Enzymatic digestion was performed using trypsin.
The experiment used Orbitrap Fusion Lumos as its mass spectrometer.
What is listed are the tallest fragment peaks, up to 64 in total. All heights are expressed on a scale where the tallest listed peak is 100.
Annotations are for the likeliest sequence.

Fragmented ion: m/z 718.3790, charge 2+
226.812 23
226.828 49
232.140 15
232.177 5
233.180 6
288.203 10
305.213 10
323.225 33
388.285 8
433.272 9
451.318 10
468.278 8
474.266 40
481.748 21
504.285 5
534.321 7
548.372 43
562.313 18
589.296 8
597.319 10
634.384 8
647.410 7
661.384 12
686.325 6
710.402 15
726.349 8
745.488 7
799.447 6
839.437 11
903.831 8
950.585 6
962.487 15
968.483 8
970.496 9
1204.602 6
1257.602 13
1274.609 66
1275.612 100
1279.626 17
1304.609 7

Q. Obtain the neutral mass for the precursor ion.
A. The neutral mass is 1434.743 Da, from (m/z − 1.00728) × 2.

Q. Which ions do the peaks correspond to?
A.
mz,ion
232.14,y(2) +GR
474.27,y(4) +IE
589.30,y(5) +D
726.35,y(6) +H
839.44,y(7) +I
968.48,y(8) +E
468.28,b(1) +[+304.2071]-Y
597.32,b(2) +E
710.40,b(3) +I
962.49,b(5) +HD
481.75,b(5)²⁺
1204.60,b(7) +IE
305.21,tag ion

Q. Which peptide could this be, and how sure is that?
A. [+304.2071]-YEIHDIEGR - 0.99

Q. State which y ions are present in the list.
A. y2, y4, y5, y6, y7 and y8.

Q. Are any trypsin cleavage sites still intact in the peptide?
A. Count: 0.

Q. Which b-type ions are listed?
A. b1, b2, b3, b5 and b7.